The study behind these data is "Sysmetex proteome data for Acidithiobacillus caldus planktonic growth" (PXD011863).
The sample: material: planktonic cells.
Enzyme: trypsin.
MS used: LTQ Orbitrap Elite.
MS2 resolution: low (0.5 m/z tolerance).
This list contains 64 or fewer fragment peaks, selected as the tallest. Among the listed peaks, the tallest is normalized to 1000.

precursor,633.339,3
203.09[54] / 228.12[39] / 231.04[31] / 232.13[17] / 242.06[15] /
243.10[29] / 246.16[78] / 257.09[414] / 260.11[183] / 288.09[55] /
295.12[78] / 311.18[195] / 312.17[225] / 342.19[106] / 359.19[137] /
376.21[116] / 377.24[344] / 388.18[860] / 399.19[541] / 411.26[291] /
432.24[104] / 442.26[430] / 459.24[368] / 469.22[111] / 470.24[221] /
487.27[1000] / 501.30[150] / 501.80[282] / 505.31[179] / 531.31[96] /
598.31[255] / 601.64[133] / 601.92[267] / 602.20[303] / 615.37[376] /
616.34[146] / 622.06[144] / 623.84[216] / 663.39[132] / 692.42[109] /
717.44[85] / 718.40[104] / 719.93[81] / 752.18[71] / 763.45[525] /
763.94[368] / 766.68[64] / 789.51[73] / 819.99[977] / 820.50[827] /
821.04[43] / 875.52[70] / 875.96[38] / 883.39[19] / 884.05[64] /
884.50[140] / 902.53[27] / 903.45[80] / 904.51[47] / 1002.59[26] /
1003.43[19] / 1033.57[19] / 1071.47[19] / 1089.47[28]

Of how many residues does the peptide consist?
The peptide is 17 residues long.

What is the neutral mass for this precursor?
1896.995 Da. Working: subtract the proton mass 1.00728 from the m/z, then multiply by 3.

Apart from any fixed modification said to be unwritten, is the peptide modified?
None.

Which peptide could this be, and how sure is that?
MQISITGQHLDLTEALK (confidence 99%)

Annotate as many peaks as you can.
m/z 260.11: y2 or b2
m/z 432.24: a4
m/z 442.26: b4-H2O or y4-H2O
m/z 663.39: y12 2+
m/z 719.93: y13 2+ or b13 2+
m/z 763.45: y14 2+
m/z 789.51: y7
m/z 819.99: y15 2+ or b15 2+
m/z 884.05: y16 2+
m/z 902.53: y8

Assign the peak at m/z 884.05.
You are looking at y16 2+ at m/z 884.05, which corresponds to the last 16 residues (QISITGQHLDLTEALK), charge 2+.

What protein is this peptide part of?
Ribosome hibernation promoting factor (BAE27_07875, A0A1E7YMW1), residues 1 to 17; number of other genes with the same peptide: 1.